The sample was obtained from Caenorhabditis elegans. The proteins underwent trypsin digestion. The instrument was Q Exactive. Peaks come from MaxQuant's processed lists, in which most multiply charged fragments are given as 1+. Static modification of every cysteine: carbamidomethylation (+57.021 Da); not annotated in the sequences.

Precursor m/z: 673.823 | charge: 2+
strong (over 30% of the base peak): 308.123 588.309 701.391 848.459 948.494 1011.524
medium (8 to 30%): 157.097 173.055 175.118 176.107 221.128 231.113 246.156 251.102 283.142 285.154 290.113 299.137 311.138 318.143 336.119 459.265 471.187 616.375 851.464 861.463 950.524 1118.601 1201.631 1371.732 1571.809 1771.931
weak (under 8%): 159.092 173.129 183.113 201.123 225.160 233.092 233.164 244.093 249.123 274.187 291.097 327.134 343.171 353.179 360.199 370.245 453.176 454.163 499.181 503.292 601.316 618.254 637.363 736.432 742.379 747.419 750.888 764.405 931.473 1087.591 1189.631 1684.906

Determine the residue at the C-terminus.
Arginine, R.

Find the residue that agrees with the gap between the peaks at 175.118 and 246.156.
The spacing of 71.038 matches alanine (A), whose residue mass is 71.037.

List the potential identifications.
GN[+0.9840]YYFIEVNAR, firm

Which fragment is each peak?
{"b2": 173.055, "y1": 175.118, "y2": 246.156, "int. YF-28": 283.142, "int. VNA": 285.154, "int. YY-28": 299.137, "a3": 308.123, "int. YF": 311.138, "int. YY": 327.134, "b3": 336.119, "y3-17": 343.171, "y3": 360.199, "y4": 459.265, "a4": 471.187, "b4": 499.181, "y5": 588.309, "y6": 701.391, "y7": 848.459, "y8": 1011.524}